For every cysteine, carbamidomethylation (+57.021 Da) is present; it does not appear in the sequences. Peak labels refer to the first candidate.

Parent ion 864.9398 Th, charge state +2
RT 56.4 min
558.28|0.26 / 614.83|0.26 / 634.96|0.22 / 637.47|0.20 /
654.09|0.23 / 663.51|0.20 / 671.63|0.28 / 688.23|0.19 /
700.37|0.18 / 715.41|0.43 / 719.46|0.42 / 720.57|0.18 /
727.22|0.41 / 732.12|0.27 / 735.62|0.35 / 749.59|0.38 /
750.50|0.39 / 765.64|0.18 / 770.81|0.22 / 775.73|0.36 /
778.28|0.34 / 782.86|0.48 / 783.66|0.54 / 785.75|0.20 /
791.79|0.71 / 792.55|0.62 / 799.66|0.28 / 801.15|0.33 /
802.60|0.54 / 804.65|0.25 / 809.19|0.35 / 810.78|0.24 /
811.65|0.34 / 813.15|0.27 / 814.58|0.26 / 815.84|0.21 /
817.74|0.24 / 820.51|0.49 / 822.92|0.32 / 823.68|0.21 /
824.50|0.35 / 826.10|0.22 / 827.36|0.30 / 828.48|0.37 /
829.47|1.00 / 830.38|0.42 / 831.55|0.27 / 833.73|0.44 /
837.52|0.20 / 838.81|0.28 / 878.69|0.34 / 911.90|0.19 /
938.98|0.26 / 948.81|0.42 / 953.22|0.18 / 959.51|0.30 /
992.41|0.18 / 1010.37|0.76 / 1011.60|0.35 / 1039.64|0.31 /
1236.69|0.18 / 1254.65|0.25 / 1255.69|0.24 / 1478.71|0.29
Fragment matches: 719.46 (y(6)); 720.57 (y(6) 13C); 735.62 (b(13) 2+); 833.73 (y(7)); 992.41 (b(9)-H2O); 1010.37 (b(9)); 1236.69 (y(11)); 1254.65 (b(11)); 1255.69 (b(11) 13C); 1478.71 (y(13))
Interpretation: LHNQSTNTNPFSKLQ, probability 0.99
PTMs: none
Calculated monoisotopic mass: 1727.8591 Da
Precursor error: +3.4 ppm
Intensity explained: 16%
Bond coverage: 6 of 14
Source protein: Pyruvate carboxylase (pyr1, Q9UUE1)
Position in protein: 9-23
Organism: Schizosaccharomyces pombe
Measured neutral mass: 1727.865 Da
Stretches of unproven order: L1-H2, N3-Q4, S5-T8, P10-F11, S12-K13, L14-Q15

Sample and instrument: Sample from Schizosaccharomyces pombe OY26. Sample details: strain: oy26; material: whole cell lysate; extract: in-gel digest with AspN. Enzyme: Asp-N. The instrument was LTQ Orbitrap Elite, and the fragmentation method was CID. Fragment masses are of low resolution, good to about 0.5 m/z.